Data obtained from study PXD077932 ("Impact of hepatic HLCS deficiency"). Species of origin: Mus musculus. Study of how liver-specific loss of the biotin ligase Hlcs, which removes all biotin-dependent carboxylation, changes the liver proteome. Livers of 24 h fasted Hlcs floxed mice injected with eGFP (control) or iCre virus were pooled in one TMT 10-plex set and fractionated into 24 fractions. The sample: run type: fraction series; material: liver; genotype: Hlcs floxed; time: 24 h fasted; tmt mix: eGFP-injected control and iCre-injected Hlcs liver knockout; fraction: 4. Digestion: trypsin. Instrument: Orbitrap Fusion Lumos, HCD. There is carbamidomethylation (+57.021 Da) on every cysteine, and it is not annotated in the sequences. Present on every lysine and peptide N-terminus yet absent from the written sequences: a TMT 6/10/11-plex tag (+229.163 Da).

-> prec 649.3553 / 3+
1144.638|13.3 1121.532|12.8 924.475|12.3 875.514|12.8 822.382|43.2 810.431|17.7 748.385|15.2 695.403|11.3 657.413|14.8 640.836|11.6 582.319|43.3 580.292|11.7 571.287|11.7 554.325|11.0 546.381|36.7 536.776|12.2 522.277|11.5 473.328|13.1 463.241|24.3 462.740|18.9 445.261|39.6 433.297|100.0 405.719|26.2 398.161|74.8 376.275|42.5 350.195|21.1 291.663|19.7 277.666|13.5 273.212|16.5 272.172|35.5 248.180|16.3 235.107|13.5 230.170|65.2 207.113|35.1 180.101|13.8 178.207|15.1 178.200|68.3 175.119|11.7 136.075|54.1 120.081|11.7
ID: SQHLDNFSNQIGK, probability 99%
Precursor mass error: +0.9 ppm
From protein: Coagulation factor V (F5, O88783)
Organism: Mus musculus
Order taken from the database: S1-Q2, S8-Q10
Annotated peaks: imm(F) 120.08, int FS-CO 207.11, cleaved tag 230.17, int FS 235.11, b3²⁺ 291.66, y1 376.28, b5²⁺ 405.72, y2 433.30, b2 445.26, b6²⁺ 462.74, y3 546.38, a3 554.33, b3 582.32, y4-NH3 657.41, b4 695.40, b11-H2O²⁺ 748.39, b5 810.43, y6 875.51, b6 924.48